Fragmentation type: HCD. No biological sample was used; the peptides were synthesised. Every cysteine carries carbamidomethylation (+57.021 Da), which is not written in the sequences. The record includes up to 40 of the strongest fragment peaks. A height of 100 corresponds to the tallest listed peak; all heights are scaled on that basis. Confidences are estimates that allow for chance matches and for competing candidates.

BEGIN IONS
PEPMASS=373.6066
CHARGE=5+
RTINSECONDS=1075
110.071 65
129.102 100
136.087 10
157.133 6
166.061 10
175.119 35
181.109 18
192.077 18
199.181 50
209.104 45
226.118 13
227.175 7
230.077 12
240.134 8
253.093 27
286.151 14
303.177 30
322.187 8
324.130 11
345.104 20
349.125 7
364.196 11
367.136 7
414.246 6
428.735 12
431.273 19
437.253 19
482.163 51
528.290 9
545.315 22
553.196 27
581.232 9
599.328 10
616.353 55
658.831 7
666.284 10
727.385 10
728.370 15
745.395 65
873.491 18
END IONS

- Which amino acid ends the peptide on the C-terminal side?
  Arginine, symbol R.

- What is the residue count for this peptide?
  16 residues.

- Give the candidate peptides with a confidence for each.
  1) LLIAHDNDVKEANKQR - high, 99%

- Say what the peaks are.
  imm H at 110.071, y1 at 175.119, int(AH-CO) at 181.109, a2 at 199.181, int(AH) at 209.104, b2 at 227.175, int(DN) at 230.077, int(HD) at 253.093, y2-NH3 at 286.151, y2 at 303.177, int(IAH) at 322.187, int(AHD) at 324.130, int(DND) at 345.104, y6-H2O^2 at 364.196, int(HDN) at 367.136, y3-NH3 at 414.246, y7-NH3^2 at 428.735, y3 at 431.273, y7^2 at 437.253, int(HDND) at 482.163, y4-NH3 at 528.290, y4 at 545.315, y5-NH3 at 599.328, y5 at 616.353, y11^2 at 658.831, y6-H2O at 727.385, y6-NH3 at 728.370, y6 at 745.395, y7 at 873.491

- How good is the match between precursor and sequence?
  The theoretical m/z is 373.6065, which gives an error of +0.2 ppm.

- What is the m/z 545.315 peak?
  The peak at m/z 545.315 is y4: the last 4 residues (NKQR), charge 1+.

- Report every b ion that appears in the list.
  b2.

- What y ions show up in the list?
  y1, y2, y3, y4, y5, y6, y7 and y11.